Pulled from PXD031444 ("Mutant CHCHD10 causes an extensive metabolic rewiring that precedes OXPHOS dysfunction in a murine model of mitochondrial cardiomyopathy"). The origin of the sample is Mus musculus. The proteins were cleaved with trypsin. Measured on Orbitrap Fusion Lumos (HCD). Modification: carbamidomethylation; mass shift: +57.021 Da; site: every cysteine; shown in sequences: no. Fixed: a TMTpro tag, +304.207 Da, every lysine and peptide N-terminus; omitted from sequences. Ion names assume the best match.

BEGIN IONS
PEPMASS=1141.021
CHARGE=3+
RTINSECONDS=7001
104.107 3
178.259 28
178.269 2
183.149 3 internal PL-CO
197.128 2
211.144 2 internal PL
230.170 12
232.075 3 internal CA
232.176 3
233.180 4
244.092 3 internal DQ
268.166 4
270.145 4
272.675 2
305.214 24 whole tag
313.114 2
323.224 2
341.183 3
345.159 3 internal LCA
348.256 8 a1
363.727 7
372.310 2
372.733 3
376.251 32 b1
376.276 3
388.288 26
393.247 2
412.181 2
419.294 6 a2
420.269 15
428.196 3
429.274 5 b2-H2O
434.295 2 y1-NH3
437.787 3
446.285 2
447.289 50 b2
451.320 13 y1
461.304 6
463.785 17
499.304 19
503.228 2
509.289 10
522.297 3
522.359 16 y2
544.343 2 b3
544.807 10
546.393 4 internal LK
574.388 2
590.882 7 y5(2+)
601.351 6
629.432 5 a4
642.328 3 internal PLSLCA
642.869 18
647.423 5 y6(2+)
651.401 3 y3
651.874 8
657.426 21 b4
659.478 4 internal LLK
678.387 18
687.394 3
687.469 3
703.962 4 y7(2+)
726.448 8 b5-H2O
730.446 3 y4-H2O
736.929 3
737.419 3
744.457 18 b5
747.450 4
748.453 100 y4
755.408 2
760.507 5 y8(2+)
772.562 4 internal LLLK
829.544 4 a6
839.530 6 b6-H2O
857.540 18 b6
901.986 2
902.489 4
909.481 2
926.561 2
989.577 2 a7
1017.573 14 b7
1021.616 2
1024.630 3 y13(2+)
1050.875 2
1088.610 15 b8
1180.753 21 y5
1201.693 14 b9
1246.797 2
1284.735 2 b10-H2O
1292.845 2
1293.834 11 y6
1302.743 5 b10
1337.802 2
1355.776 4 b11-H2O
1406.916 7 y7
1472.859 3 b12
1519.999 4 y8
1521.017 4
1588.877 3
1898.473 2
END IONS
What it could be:
1. AAPLSLCALTAVDQSVLLLKPEAK, probability 99%
Mods: only the fixed ones | Explained intensity: 62% | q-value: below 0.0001 | Protein: Pregnancy zone protein (Pzp, Q61838) | Protein's organism: Mus musculus